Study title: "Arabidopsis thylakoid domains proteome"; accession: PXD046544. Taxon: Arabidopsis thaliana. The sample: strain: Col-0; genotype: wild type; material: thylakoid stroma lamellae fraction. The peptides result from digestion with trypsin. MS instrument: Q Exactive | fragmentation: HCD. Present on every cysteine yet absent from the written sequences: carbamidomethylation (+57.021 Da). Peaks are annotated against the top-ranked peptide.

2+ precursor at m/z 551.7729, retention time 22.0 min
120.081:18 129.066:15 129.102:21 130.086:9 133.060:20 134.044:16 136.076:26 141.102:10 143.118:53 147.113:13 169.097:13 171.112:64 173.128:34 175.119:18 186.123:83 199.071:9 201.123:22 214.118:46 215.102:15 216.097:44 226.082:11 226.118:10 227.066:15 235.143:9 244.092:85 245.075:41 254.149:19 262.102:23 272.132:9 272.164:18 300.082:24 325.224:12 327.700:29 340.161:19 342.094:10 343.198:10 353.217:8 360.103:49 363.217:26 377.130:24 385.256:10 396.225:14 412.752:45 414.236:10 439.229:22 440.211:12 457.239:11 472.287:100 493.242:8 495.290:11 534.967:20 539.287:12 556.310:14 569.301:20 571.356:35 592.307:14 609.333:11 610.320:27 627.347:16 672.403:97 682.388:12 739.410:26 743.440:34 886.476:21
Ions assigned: 134.044 y1, 262.102 y2, 377.130 y3, 214.118 b2, 457.239 b5, 556.310 b6, 627.347 b7, 244.092 y2-H2O, 245.075 y2-NH3, 360.103 y3-NH3, 340.161 b4-H2O, 439.229 b5-H2O, 440.211 b5-NH3, 539.287 b6-NH3, 609.333 b7-H2O, 610.320 b7-NH3, 186.123 a2, 343.198 int(VGSV)
Rank 1: NVGSVVAVDQD
Certainty: near certain
Bond coverage: 7 of 10; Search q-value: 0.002; Neutral mass: 1101.531 Da; Specificity: one end was not made by the enzyme; Stretches of unproven order: N1-V2, G3-V5